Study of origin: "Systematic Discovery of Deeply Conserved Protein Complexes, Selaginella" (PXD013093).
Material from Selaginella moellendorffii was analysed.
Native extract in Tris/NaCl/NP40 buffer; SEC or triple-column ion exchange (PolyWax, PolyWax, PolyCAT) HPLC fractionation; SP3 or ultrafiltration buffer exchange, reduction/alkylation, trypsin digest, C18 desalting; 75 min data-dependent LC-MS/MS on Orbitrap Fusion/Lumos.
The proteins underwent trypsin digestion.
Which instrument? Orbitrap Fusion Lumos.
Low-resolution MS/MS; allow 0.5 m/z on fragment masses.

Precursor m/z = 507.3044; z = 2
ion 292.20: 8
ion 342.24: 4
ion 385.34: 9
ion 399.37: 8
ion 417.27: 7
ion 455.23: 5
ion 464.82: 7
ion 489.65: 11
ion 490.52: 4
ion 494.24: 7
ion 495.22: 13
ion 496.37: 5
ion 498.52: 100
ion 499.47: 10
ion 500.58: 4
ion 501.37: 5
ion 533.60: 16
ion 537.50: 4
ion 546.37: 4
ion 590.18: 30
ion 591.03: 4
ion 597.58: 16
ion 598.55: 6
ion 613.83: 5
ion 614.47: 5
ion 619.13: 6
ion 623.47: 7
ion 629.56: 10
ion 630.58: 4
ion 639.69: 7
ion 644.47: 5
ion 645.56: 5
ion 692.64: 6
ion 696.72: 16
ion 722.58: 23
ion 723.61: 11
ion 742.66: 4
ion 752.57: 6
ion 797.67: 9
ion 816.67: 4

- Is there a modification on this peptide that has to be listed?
  Modifications to report: none.

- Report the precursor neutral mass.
  1012.594 Da, i.e. (m/z − 1.00728) × 2.

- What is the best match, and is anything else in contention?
  SETVVILPR - very high

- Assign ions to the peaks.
  - y3, 385.34
- y5, 597.58
- y6, 696.72
- y7, 797.67
- b4, 417.27
- b6, 629.56
- b7, 742.66
- b4-H2O or y7++, 399.37
- y5 13C, 598.55
- b6 13C, 630.58

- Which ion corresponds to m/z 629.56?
  That's b6 at m/z 629.56, in other words the first 6 residues (SETVVI), charge 1+.

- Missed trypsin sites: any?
  No.

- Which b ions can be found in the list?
  b4, b6 and b7.

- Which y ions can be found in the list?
  y3, y5, y6 and y7.